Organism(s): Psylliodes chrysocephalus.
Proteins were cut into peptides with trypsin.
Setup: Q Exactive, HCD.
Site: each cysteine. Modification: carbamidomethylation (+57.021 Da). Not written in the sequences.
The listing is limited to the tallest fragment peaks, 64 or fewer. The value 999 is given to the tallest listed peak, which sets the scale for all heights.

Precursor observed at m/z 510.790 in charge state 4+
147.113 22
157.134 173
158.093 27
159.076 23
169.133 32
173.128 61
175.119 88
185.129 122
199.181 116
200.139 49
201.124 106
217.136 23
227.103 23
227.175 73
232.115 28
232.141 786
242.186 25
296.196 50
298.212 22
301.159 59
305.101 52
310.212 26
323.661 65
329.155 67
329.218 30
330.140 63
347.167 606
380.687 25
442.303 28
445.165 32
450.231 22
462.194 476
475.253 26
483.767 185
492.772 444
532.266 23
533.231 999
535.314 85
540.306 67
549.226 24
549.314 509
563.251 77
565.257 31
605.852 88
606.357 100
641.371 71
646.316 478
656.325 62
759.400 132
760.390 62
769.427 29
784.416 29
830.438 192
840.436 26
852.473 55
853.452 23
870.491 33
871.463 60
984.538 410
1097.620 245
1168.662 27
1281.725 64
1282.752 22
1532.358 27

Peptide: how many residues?
19 residues long.

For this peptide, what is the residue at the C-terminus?
That is arginine (R).

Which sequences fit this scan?
1. ISLKPETTNLLALLADN[+0.9840]GR [0.99]

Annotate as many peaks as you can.
- y1, 175.119
- y2, 232.141
- y3, 347.167
- y4, 462.194
- y5, 533.231
- y6, 646.316
- y6²⁺, 323.661
- y7, 759.400
- y8, 830.438
- b2, 201.124
- b4, 442.303
- b8, 870.491
- b9, 984.538
- b9²⁺, 492.772
- b10, 1097.620
- b10²⁺, 549.314
- b11²⁺, 605.852
- b12²⁺, 641.371
- y1-NH3, 158.093
- y3-H2O, 329.155
- y3-NH3, 330.140
- y4-NH3, 445.165
- b3-H2O, 296.196
- b9-H2O²⁺, 483.767
- b10-H2O²⁺, 540.306
- a2, 173.128
- internal-LA-CO, 157.134
- internal-LA, 185.129
- internal-LL-CO, 199.181
- internal-PE, 227.103
- internal-LL, 227.175
- internal-LK, 242.186
- internal-LLA, 298.212
- internal-SLK, 329.218
- internal-PETTNL, 656.325
- b11²⁺ 13C, 606.357

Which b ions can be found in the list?
b2, b4, b8, b9, b10, b11 and b12.

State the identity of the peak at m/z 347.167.
m/z 347.167 = y3; the last 3 residues (NGR), charge 1+.